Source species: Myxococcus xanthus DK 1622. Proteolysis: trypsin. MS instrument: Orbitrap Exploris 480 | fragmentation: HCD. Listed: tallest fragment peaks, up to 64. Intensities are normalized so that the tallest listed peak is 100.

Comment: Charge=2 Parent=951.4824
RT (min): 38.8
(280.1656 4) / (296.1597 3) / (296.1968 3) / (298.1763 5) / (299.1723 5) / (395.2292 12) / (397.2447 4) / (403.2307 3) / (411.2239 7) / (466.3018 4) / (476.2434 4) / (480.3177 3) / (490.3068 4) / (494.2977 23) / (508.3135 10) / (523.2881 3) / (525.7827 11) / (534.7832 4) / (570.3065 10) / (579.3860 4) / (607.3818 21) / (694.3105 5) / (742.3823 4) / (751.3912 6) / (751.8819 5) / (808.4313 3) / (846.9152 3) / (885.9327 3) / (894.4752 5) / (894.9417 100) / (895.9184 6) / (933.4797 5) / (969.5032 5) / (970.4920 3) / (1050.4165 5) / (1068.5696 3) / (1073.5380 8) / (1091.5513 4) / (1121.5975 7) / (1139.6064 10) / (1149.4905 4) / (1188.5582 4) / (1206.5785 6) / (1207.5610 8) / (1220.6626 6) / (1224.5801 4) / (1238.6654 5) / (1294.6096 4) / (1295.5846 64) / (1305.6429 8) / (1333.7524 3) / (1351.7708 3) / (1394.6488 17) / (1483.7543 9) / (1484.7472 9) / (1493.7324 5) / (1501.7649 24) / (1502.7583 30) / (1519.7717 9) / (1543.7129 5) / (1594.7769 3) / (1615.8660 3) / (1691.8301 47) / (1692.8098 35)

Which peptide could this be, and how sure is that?
IPPTVVPFLEDMSDDVK [0.99]

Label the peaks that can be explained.
280.1656 internal PTV-H2O, 296.1597 internal PPT, 296.1968 internal VVP, 298.1763 internal PTV, 395.2292 internal PPTV, 397.2447 internal PTVV, 476.2434 y4, 480.3177 a5, 490.3068 b5-H2O, 494.2977 internal PPTVV, 508.3135 b5, 579.3860 a6, 607.3818 b6, 694.3105 y6, 885.9327 y16-H2O(2+), 894.9417 y16(2+), 1295.5846 y11, 1394.6488 y12, 1493.7324 y13, 1594.7769 y14, 1691.8301 y15

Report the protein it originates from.
Conserved domain protein (MXAN_3291, Q1D783), residues 153 to 169.

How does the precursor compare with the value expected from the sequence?
Calculation gives m/z 951.4819, hence an error of +0.5 ppm.